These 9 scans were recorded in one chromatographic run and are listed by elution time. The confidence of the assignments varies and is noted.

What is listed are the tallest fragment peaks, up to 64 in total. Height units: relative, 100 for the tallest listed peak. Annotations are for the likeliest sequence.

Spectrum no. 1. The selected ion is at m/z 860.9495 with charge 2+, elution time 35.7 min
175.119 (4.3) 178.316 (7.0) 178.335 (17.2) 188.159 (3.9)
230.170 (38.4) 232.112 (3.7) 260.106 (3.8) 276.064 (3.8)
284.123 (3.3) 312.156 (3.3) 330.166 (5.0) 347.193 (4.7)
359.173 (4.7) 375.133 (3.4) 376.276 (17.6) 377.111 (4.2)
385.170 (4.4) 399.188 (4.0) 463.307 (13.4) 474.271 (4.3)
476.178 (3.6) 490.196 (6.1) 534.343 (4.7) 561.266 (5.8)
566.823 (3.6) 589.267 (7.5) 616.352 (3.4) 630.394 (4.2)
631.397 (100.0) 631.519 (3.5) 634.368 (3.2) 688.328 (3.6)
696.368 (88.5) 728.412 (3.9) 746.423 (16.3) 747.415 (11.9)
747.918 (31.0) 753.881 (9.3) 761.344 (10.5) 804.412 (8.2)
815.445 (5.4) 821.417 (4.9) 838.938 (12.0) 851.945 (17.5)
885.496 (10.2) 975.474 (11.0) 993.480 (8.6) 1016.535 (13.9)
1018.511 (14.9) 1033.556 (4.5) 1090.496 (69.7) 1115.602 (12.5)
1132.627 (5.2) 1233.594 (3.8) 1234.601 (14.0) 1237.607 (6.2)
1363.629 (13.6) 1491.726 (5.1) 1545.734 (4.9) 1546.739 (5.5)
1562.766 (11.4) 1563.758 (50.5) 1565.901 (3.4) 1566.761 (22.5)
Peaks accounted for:
m/z 376.28: y1
m/z 463.31: y2
m/z 534.34: y3
m/z 631.40: y4
m/z 746.42: y5
m/z 1033.56: y7
m/z 1132.63: y8
m/z 566.82: y8²⁺
m/z 616.35: y9²⁺
m/z 696.37: y10²⁺
m/z 753.88: y11²⁺
m/z 804.41: y12²⁺
m/z 330.17: b3
m/z 490.20: b4
m/z 589.27: b5
m/z 688.33: b6
m/z 975.47: b8
m/z 1090.50: b9
m/z 728.41: y5-H2O
m/z 885.50: y6-NH3
m/z 1016.54: y7-NH3
m/z 1115.60: y8-NH3
m/z 312.16: b3-H2O
m/z 561.27: a5
m/z 851.95: parent-H2O²⁺
m/z 232.11: int C[Carbamidomethyl]V-CO
m/z 260.11: int C[Carbamidomethyl]V
m/z 276.06: int DC[Carbamidomethyl]
m/z 284.12: int DPA
m/z 359.17: int C[Carbamidomethyl]VV
m/z 375.13: int DC[Carbamidomethyl]V
m/z 377.11: int TDC[Carbamidomethyl]
m/z 476.18: int TDC[Carbamidomethyl]V
m/z 230.17: cleaved tag
Peptide call: LTDC[Carbamidomethyl]VVMRDPASK[TMT6plex] (prob. 99%)
PTMs: carbamidomethylation on C4 and a TMT 6/10/11-plex tag on K13
Chemical formula: C69[13C]4H126N19[15N]O23S2
Precursor mass error: -0.4 ppm
Species: Homo sapiens
Precursor neutral mass: 1719.884 Da
Residues whose order the peaks leave open: M7-R8

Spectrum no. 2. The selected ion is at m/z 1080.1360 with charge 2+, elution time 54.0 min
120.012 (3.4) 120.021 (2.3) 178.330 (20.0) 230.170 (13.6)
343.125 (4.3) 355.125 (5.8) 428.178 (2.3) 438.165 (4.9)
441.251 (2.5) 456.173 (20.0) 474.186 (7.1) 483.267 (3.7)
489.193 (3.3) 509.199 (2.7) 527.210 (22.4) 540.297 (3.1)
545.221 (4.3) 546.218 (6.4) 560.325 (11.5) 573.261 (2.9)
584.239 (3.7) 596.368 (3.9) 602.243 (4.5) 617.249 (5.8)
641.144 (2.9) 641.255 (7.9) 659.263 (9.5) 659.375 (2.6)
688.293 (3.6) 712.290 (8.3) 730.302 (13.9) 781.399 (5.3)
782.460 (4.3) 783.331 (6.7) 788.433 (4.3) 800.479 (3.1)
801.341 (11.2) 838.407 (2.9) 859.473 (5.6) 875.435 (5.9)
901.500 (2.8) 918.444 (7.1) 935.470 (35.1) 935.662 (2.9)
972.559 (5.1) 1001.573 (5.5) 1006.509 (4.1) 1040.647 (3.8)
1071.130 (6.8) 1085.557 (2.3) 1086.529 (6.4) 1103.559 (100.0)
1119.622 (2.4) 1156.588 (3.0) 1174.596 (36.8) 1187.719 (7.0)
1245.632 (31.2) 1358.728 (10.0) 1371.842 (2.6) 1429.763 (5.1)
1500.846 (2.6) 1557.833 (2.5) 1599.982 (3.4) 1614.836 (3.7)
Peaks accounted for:
m/z 596.37: y3
m/z 1040.65: y5
m/z 1187.72: y6
m/z 1371.84: y8
m/z 800.48: y10²⁺
m/z 901.50: y12²⁺
m/z 560.33: b3
m/z 788.43: b5
m/z 859.47: b6
m/z 972.56: b7
m/z 1119.62: b8
m/z 782.46: b10²⁺
m/z 1071.13: parent-H2O²⁺
m/z 230.17: cleaved tag
Peptide call: K[TMT6plex]SDVEAIFSK[TMT6plex]YGK[TMT6plex] (prob. 45%); alternatively [TMT6plex]-KSDVEAIFSK[TMT6plex]YGK[TMT6plex] (prob. 35%)
Localization is not certain.
Precursor neutral mass: 2158.257 Da

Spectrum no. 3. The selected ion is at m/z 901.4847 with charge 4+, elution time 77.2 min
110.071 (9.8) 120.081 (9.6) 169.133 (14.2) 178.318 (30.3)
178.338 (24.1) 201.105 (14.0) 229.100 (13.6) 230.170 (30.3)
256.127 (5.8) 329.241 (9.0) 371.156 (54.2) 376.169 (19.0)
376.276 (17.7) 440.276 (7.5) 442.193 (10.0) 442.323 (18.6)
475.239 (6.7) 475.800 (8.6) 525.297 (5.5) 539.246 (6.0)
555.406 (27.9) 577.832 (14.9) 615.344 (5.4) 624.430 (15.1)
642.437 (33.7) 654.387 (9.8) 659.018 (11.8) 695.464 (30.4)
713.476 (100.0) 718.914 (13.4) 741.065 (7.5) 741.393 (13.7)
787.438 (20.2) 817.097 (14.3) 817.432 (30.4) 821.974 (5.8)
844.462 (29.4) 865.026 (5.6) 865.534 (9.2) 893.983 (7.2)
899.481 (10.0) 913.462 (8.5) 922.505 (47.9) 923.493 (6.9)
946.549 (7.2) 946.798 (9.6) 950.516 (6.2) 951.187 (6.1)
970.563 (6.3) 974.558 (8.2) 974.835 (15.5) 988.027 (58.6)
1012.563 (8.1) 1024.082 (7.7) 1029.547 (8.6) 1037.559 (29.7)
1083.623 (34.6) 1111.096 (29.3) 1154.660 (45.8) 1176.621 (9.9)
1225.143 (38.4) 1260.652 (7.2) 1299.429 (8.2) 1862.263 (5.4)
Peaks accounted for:
m/z 376.28: y1
m/z 950.52: y6
m/z 654.39: y7²⁺
m/z 718.91: y8²⁺
m/z 525.30: y9³⁺
m/z 844.46: y10²⁺
m/z 922.51: y12²⁺
m/z 615.34: y12³⁺
m/z 988.03: y13²⁺
m/z 659.02: y13³⁺
m/z 1037.56: y14²⁺
m/z 1111.10: y15²⁺
m/z 741.07: y15³⁺
m/z 1176.62: y16²⁺
m/z 1225.14: y17²⁺
m/z 817.10: y17³⁺
m/z 1260.65: y18²⁺
m/z 329.24: b1
m/z 442.32: b2
m/z 555.41: b3
m/z 642.44: b4
m/z 713.48: b5
m/z 1083.62: b9
m/z 1154.66: b10
m/z 624.43: b4-H2O
m/z 695.46: b5-H2O
m/z 201.11: int PM-CO
m/z 229.10: int PM
m/z 256.13: int SAP
m/z 371.16: int PSAD
m/z 376.17: int PMF
m/z 442.19: int PSADA
m/z 475.24: int PMFV
m/z 539.25: int PSADAP
m/z 110.07: imm H
m/z 120.08: imm F
m/z 230.17: cleaved tag
m/z 741.39: y15³⁺ isotope
m/z 817.43: y17³⁺ isotope
Peptide call: [TMT6plex]-VIISAPSADAPMFVMGVNHEK[TMT6plex]YD[Dehydrated]NSLK[TMT6plex] (prob. 60%); alternatively [TMT6plex]-VIISAPSADAPMFVMGVNHEK[TMT6plex]YDNS[Dehydrated]LK[TMT6plex] (prob. 25%)
Localization is not certain.
Species: Homo sapiens
Precursor neutral mass: 3601.910 Da

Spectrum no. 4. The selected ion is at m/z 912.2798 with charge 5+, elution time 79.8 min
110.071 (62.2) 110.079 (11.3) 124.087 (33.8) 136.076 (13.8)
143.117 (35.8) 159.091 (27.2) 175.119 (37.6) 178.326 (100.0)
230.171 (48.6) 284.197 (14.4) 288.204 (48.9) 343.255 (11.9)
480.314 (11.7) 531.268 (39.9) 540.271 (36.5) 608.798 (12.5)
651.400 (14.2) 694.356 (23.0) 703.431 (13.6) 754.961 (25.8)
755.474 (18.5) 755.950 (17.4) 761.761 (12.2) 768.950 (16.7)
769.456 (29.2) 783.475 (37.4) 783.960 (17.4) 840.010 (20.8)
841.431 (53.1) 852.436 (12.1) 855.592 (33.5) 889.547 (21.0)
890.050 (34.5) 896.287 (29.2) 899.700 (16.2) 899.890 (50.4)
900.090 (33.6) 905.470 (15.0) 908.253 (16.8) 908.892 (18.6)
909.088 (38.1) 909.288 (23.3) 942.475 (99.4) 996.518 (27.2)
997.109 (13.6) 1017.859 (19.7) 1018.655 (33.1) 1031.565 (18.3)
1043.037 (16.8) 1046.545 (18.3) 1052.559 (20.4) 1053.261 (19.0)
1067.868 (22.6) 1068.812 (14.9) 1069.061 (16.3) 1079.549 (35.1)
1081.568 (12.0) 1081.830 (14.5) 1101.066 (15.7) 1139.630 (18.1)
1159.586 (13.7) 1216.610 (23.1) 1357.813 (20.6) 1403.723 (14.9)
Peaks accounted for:
m/z 175.12: y1
m/z 288.20: y2
m/z 694.36: y5
m/z 841.43: y6
m/z 942.48: y7
m/z 540.27: y8²⁺
m/z 608.80: y9²⁺
m/z 284.20: b3
m/z 855.59: b6
m/z 1018.66: b7
m/z 889.55: b14²⁺
m/z 531.27: y8-H2O²⁺
m/z 480.31: b5-H2O
m/z 143.12: a2
m/z 908.89: parent-NH3⁵⁺
m/z 110.07: imm H
m/z 136.08: imm Y
m/z 159.09: imm W
m/z 230.17: cleaved tag
m/z 890.05: b14²⁺ isotope
m/z 909.09: parent-NH3⁵⁺ isotope
m/z 909.29: parent-NH3⁵⁺ 2nd isotope
Peptide call: GILTLK[TMT6plex]YPIEHGIITNWDDM[Oxidation]EK[TMT6plex]IWHHTFYNELR (prob. 85%)
PTMs: a TMT 6/10/11-plex tag on K6, oxidation on M20 and a TMT 6/10/11-plex tag on K22
Chemical formula: C206[13C]8H320N50[15N]2O56S
Precursor mass error: -2.1 ppm
Precursor neutral mass: 4556.363 Da
Residues whose order the peaks leave open: G1-L3, T4-K6, P8-I14, T15-W24, Y29-E31

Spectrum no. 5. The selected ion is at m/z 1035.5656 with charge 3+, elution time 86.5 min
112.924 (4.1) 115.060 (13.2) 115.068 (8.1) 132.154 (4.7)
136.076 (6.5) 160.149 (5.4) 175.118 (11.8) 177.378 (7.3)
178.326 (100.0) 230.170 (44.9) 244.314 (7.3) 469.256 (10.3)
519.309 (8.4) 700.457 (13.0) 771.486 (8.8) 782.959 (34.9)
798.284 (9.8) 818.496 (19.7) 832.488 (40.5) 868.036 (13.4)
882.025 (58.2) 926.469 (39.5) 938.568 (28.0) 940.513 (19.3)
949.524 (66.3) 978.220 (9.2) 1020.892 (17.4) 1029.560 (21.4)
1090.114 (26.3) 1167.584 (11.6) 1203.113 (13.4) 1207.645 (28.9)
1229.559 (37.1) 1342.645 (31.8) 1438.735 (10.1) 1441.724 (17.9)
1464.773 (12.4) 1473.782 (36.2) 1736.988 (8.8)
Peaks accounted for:
m/z 175.12: y1
m/z 469.26: y3
m/z 926.47: y8
m/z 1229.56: y11
m/z 1342.65: y12
m/z 1441.72: y13
m/z 949.52: y15²⁺
m/z 1167.58: y19²⁺
m/z 1203.11: y20²⁺
m/z 700.46: b5
m/z 771.49: b6
m/z 1207.65: b10
m/z 782.96: b11²⁺
m/z 832.49: b12²⁺
m/z 882.03: b13²⁺
m/z 938.57: b14²⁺
m/z 1090.11: b17²⁺
m/z 940.51: y15-H2O²⁺
m/z 1029.56: parent-H2O³⁺
m/z 136.08: imm Y
m/z 230.17: cleaved tag
Peptide call: TAIGK[TMT6plex]AGYTDK[TMT6plex]VVIGMDVAASEFFR (prob. 90%)
PTMs: a TMT 6/10/11-plex tag on K5 and a TMT 6/10/11-plex tag on K11
Chemical formula: C135[13C]8H228N32[15N]2O40S
Precursor mass error: -1.0 ppm
Species: Homo sapiens
Precursor neutral mass: 3103.675 Da
Residues whose order the peaks leave open: T1-K5, G7-D10, G15-D17, V18-E22

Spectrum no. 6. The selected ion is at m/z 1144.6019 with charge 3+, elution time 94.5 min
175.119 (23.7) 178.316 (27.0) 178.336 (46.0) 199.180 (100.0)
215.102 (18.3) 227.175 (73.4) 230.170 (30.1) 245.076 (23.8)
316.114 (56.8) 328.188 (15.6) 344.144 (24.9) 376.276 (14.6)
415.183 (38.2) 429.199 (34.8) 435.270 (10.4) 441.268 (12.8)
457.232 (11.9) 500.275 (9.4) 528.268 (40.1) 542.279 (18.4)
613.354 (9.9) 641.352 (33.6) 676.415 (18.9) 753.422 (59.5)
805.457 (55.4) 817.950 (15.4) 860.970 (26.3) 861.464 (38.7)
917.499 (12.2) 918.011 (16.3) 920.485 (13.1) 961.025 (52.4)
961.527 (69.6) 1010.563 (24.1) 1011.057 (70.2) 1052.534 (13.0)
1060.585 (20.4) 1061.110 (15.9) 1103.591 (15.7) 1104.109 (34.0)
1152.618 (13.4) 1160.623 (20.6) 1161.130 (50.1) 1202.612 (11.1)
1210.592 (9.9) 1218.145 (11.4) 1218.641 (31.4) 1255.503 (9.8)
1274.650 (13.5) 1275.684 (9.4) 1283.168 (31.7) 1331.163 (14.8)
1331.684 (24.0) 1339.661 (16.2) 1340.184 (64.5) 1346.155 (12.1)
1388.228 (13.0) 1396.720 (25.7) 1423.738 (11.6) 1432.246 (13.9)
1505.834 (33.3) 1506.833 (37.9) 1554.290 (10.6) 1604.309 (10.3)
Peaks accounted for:
m/z 175.12: y1
m/z 435.27: y3
m/z 676.42: y5
m/z 805.46: y6
m/z 920.49: y7
m/z 1505.83: y10
m/z 753.42: y10²⁺
m/z 860.97: y12²⁺
m/z 917.50: y13²⁺
m/z 961.03: y14²⁺
m/z 1010.56: y15²⁺
m/z 1160.62: y18²⁺
m/z 1218.15: y19²⁺
m/z 227.18: b2
m/z 441.27: b4
m/z 641.35: b6
m/z 1331.16: y21-NH3²⁺
m/z 199.18: a2
m/z 613.35: a6
m/z 316.11: int DEA
m/z 328.19: int IVD
m/z 344.14: int VDE
m/z 415.18: int VDEA
m/z 429.20: int DEAI
m/z 457.23: int IVDE
m/z 230.17: cleaved tag
m/z 861.46: y12²⁺ isotope
m/z 961.53: y14²⁺ isotope
m/z 1161.13: y18²⁺ isotope
m/z 1218.64: y19²⁺ isotope
m/z 1506.83: y10 isotope
Peptide call: LIVDEAINEDNSVVSLSQPK[TMT6plex]MDELQLFR (prob. 99%)
PTMs: a TMT 6/10/11-plex tag on K20
Chemical formula: C147[13C]4H248N37[15N]O50S
Precursor mass error: -0.5 ppm
Species: Homo sapiens
Precursor neutral mass: 3430.784 Da
Residues whose order the peaks leave open: V3-D4, E5-A6, I7-E9, N11-V13, S17-Q18, P19-M21, L24-Q25, L26-F27

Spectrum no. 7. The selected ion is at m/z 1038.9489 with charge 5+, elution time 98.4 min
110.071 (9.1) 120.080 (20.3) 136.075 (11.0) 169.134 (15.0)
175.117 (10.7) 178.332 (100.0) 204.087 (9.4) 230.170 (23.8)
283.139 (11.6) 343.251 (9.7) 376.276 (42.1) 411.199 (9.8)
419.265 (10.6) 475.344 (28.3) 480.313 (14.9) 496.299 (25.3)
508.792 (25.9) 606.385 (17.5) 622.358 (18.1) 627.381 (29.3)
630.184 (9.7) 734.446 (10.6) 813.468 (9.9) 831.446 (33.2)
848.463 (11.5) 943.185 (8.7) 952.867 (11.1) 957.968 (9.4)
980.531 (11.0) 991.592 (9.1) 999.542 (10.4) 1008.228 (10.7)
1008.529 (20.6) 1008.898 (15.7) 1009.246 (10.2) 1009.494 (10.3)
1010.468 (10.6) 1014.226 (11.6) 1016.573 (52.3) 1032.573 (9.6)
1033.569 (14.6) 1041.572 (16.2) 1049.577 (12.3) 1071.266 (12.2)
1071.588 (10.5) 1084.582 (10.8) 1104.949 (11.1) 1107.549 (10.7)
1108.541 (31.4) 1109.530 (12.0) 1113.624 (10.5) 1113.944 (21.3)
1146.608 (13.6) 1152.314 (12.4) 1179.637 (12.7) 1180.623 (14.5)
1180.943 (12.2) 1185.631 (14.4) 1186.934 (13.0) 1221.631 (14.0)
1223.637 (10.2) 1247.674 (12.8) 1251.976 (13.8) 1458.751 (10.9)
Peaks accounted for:
m/z 376.28: y1
m/z 475.34: y2
m/z 606.39: y3
m/z 734.45: y4
m/z 1016.57: y7
m/z 508.79: y7²⁺
m/z 343.25: b1
m/z 480.31: b2
m/z 627.38: b3
m/z 419.27: b5²⁺
m/z 622.36: b9²⁺
m/z 1113.62: b26³⁺
m/z 999.54: y7-NH3
m/z 991.59: b7-H2O
m/z 496.30: b7-H2O²⁺
m/z 283.14: int PAN
m/z 411.20: int PANQ
m/z 110.07: imm H
m/z 120.08: imm F
m/z 136.08: imm Y
m/z 230.17: cleaved tag
Peptide call: [TMT6plex]-IHFPLATYAPVISAEK[TMT6plex]AYHEQLTVAEITN[Deamidated]AC[Carbamidomethyl]FEPANQMVK[TMT6plex] (prob. 70%); alternatively [TMT6plex]-IHFPLATYAPVISAEK[TMT6plex]AYHEQ[Deamidated]LTVAEITNAC[Carbamidomethyl]FEPANQMVK[TMT6plex] (prob. 10%)
Localization is not certain.
Precursor neutral mass: 5189.708 Da

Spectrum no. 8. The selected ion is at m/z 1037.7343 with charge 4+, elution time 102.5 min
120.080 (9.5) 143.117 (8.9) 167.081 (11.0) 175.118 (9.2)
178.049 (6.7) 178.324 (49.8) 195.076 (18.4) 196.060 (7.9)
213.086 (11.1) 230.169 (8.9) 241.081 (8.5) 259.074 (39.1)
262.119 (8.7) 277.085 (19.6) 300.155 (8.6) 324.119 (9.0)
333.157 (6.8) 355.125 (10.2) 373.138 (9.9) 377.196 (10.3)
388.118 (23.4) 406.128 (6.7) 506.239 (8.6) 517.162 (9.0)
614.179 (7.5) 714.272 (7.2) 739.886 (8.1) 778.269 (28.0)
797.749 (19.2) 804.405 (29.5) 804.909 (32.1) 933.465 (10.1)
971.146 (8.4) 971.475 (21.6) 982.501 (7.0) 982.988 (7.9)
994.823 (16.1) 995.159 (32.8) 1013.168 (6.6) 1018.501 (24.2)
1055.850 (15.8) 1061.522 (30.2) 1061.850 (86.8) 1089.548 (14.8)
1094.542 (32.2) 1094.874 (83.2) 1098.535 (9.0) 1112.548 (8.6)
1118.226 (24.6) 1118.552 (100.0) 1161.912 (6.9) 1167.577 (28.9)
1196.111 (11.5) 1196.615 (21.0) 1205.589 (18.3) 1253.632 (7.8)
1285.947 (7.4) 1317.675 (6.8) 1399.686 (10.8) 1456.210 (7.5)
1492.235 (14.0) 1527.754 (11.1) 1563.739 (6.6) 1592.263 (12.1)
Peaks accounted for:
m/z 175.12: y1
m/z 377.20: y3
m/z 506.24: y4
m/z 739.89: y10²⁺
m/z 804.41: y11²⁺
m/z 982.50: y14²⁺
m/z 1196.11: y18²⁺
m/z 797.75: y18³⁺
m/z 1253.63: y19²⁺
m/z 1317.68: y20²⁺
m/z 1456.21: y22²⁺
m/z 971.15: y22³⁺
m/z 994.82: y23³⁺
m/z 1018.50: y24³⁺
m/z 1061.52: y25³⁺
m/z 1094.54: y26³⁺
m/z 1118.23: y27³⁺
m/z 277.09: b2
m/z 406.13: b3
m/z 213.09: b2-CH4SO
m/z 259.07: b2-H2O
m/z 388.12: b3-H2O
m/z 517.16: b4-H2O
m/z 778.27: b6-H2O
m/z 300.16: int AVE
m/z 333.16: int NFA
m/z 355.13: int EEN-H2O
m/z 373.14: int EEN
m/z 120.08: imm F
m/z 230.17: cleaved tag
m/z 804.91: y11²⁺ isotope
m/z 971.48: y22³⁺ isotope
m/z 995.16: y23³⁺ isotope
m/z 1061.85: y25³⁺ isotope
m/z 1094.87: y26³⁺ isotope
m/z 1196.62: y18²⁺ isotope
Peptide call: EM[Oxidation]EENFAVEAANYQDTIGRLQDEIQNMK[TMT6plex]EEMAR (prob. 99%)
PTMs: oxidation on M2 and a TMT 6/10/11-plex tag on K28
Chemical formula: C170[13C]4H276N47[15N]O63S3
Precursor mass error: -1.3 ppm
Species: Homo sapiens
Precursor neutral mass: 4146.908 Da
Residues whose order the peaks leave open: E1-M2, E4-F6, N12-Y13, T16-R19, L20-D22, I24-E29, M31-A32

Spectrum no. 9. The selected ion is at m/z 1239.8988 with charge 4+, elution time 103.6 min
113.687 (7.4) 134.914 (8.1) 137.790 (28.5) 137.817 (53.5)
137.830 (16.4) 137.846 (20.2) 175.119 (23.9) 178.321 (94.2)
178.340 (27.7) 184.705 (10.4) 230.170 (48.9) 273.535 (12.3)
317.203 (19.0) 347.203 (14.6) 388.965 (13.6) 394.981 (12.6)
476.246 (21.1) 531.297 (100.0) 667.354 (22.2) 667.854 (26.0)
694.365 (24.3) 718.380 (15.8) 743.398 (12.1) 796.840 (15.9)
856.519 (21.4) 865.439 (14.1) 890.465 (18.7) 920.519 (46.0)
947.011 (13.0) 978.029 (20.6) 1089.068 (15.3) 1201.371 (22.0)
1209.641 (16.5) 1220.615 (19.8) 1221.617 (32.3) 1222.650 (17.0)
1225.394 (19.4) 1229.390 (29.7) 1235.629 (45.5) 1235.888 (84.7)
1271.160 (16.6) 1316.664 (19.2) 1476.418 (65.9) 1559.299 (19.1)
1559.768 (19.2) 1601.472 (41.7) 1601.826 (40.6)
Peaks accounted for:
m/z 175.12: y1
m/z 347.20: y3
m/z 476.25: y4
m/z 718.38: y6
m/z 865.44: y7
m/z 920.52: y11²⁺
m/z 978.03: y12²⁺
m/z 317.20: b1
m/z 531.30: b3
m/z 694.37: b4
m/z 667.35: b9²⁺
m/z 890.47: b13²⁺
m/z 947.01: b14²⁺
m/z 1220.62: b20²⁺
m/z 1316.66: b9-NH3
m/z 1089.07: b18-H2O²⁺
m/z 230.17: cleaved tag
m/z 667.85: b9²⁺ isotope
Peptide call: [TMT6plex]-SVDYPC[Carbamidomethyl]LLRPSYVLSGSAMNVVFSEDEMK[TMT6plex]K[TMT6plex]FLEEATR at M+1 (prob. 90%)
PTMs: a TMT 6/10/11-plex tag on the N-terminus, carbamidomethylation on C6, a TMT 6/10/11-plex tag on K29 and a TMT 6/10/11-plex tag on K30
Chemical formula: C212[13C]12H355N50[15N]3O66S3
Species: Homo sapiens
Precursor neutral mass: 4955.566 Da (M+1 peak)
Residues whose order the peaks leave open: V2-D3, P5-R9, P10-V13, S15-N20, V21-E25, E27-K30, L32-E33, A35-T36

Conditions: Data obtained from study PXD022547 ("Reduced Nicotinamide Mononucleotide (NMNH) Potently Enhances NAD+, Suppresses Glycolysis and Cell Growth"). In terms of species, the sample is from Homo sapiens. The sample: material: cultured cells. enzyme=trypsin. Spectra were recorded on Orbitrap Fusion Lumos using HCD fragmentation.